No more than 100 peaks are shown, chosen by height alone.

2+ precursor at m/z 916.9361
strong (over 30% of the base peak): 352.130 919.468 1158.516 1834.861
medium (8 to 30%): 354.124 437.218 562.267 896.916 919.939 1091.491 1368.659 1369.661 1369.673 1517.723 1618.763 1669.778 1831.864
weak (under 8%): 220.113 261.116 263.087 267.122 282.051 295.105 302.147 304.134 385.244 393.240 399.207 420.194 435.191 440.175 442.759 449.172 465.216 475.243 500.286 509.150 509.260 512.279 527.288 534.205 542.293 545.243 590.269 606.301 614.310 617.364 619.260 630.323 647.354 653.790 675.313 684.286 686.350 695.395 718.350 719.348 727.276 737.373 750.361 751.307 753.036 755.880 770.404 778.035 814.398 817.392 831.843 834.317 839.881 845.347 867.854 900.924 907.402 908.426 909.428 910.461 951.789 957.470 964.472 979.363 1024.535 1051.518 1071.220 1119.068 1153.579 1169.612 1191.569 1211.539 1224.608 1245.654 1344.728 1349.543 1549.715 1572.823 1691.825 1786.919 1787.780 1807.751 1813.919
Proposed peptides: {"YMGLPIPEDNLDHYR": "99%"}
PTMs: none | Share of listed intensity explained: 30% | Backbone bonds with an ion: 8 of 14 | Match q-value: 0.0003 | Protein's organism: Mus musculus
Ions assigned:
y9	1158.516
b3	352.130
y11 13C	1369.661
y11	1368.659
y11 13C	1369.673
a4	437.218
b5	562.267
y14	1669.778
y3	475.243
internal PEDNLD	684.286
y4	590.269
y6	817.392
internal MGLP	399.207
prec-NH3 2+	908.426
b4	465.216

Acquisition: Sample species: Mus musculus. Sample conditions: material: sperm from caudal epididymis; time: 8 weeks old; multiplexed genotypes: Tmem232 knockout and wild type. Cleaved with trypsin. Data acquired on timsTOF Pro. Fragment peaks have been charge-reduced to 1+ wherever their charge could be determined.